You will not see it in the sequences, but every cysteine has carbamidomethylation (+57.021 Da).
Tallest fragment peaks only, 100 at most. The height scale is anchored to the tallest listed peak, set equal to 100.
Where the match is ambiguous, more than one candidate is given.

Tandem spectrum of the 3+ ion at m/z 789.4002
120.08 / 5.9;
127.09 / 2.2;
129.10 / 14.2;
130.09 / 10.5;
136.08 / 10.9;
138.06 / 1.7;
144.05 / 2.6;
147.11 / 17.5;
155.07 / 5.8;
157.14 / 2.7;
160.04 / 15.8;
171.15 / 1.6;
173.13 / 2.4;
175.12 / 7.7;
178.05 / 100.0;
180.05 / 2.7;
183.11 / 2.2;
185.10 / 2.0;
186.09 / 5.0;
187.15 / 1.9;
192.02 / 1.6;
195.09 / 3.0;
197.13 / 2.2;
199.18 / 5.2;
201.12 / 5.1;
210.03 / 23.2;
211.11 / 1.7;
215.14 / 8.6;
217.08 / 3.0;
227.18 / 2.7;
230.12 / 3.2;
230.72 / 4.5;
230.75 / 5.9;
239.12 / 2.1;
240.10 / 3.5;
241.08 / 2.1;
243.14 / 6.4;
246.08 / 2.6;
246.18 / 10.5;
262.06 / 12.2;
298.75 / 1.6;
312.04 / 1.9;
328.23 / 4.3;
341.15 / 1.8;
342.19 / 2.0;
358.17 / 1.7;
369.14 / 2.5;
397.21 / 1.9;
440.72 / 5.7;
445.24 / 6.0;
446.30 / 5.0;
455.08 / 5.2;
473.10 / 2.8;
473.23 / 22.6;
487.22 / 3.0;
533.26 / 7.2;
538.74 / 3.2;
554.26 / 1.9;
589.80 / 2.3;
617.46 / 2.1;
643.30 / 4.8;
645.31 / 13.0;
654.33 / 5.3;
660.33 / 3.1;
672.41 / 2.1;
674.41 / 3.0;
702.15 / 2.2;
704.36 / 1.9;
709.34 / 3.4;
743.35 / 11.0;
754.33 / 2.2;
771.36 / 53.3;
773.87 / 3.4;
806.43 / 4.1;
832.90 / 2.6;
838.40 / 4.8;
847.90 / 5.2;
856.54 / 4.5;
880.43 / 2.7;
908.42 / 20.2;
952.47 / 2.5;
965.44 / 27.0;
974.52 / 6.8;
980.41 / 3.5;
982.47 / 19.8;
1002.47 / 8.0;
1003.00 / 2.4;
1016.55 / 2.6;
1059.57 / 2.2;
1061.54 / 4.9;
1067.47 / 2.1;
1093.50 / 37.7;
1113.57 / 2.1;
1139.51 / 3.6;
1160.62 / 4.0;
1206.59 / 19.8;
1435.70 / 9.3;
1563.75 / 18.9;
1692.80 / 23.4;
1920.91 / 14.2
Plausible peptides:
  RGAGM[+15.9949]PGQHGQITQQELDTVVK - tentative
  RGAGMP[+15.9949]GQHGQITQQELDTVVK - tentative
Taxon: Homo sapiens
Observed mass: 2365.179 Da
Peak labels (top candidate): 147.11 is y1, 246.18 is y2, 173.13 is y3++, 446.30 is y4, 674.41 is y6, 1059.57 is y9, 1160.62 is y10, 342.19 is b4, 643.30 is b7, 771.36 is b8, 908.42 is b9, 965.44 is b10, 1093.50 is b11, 1206.59 is b12, 654.33 is b13++, 1435.70 is b14, 1563.75 is b15, 1692.80 is b16, 1920.91 is b18, 129.10 is y1-H2O, 130.09 is y1-NH3, 328.23 is y3-NH3, 215.14 is y4-NH3++, 754.33 is b8-NH3, 538.74 is b11-NH3++, 645.31 is b13-H2O++, 709.34 is b14-H2O++, 773.87 is b15-NH3++, 838.40 is b16-NH3++, 1002.47 is b19-H2O++, 880.43 is a9, 183.11 is internal TV-H2O, 186.09 is internal GQ, 195.09 is internal HG, 201.12 is internal TV, 217.08 is internal DT, 230.12 is internal TQ, 243.14 is internal EL, 358.17 is internal TQQ

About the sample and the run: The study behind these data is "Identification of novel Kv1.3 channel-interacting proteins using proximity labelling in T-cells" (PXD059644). Sample source (organism): Homo sapiens. The sample: strain: Jurkat clone E6-1; material: cells; medium: RPMI-1640 with 10% FBS. The digesting enzyme was trypsin. Measured on Q Exactive. Fragment peaks have been charge-reduced to 1+ wherever their charge could be determined.